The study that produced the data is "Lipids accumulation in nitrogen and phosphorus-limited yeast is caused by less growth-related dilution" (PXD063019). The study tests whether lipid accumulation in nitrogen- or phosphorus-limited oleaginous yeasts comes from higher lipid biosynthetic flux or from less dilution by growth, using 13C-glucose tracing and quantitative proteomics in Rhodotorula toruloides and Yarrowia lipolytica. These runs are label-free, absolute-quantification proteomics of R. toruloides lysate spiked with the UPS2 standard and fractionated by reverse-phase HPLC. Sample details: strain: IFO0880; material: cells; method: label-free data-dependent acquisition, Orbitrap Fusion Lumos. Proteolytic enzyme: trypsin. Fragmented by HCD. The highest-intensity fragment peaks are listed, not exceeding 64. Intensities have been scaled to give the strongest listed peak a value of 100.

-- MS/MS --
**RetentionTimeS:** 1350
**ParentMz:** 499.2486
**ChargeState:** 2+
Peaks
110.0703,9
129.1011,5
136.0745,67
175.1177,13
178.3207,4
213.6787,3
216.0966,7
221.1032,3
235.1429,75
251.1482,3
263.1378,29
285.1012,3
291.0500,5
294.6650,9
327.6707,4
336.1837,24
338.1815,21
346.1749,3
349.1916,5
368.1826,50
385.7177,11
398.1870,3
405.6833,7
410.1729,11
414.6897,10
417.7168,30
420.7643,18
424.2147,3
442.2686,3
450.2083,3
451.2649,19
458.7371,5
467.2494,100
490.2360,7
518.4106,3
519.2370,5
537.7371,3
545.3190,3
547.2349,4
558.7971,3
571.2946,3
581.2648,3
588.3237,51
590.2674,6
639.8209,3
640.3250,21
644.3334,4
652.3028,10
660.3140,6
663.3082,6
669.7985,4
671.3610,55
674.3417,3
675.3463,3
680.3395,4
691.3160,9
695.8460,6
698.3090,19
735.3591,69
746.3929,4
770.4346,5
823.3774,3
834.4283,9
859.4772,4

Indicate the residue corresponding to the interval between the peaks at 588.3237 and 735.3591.
Difference 147.0354, in line with methionine (M) with oxidation (residue mass 147.0354).

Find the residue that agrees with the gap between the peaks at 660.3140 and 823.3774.
Observed difference: 163.0634. Matching residue: tyrosine (Y). Residue mass: 163.0633.

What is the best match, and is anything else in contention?
YVM(+15.99)HLYR
P(correct): 0.99

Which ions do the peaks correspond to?
precursor-CH4SO^2 = 467.2494 | a2 = 235.1429 | y5 = 735.3591 | Imm-Y = 136.0745 | y5-CH4SO = 671.3610 | y4 = 588.3237 | y5^2 = 368.1826 | y6^2 = 417.7168 | b2 = 263.1378 | y5-CH4SO^2 = 336.1837 | y2 = 338.1815 | y3 = 451.2649 | y1 = 175.1177 | y6-CH4SO^2 = 385.7177 | b3 = 410.1729 | y4^2 = 294.6650 | y6 = 834.4283 | Imm-H = 110.0703 | b5 = 660.3140 | a4 = 519.2370 | b4 = 547.2349 | internal M(+15.99)HL = 398.1870 | b6 = 823.3774 | b3-CH4SO = 346.1749 | internal M(+15.99)H = 285.1012 | internal HL = 251.1482 | y4-NH3 = 571.2946

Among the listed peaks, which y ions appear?
y1, y2, y3, y4, y5 and y6.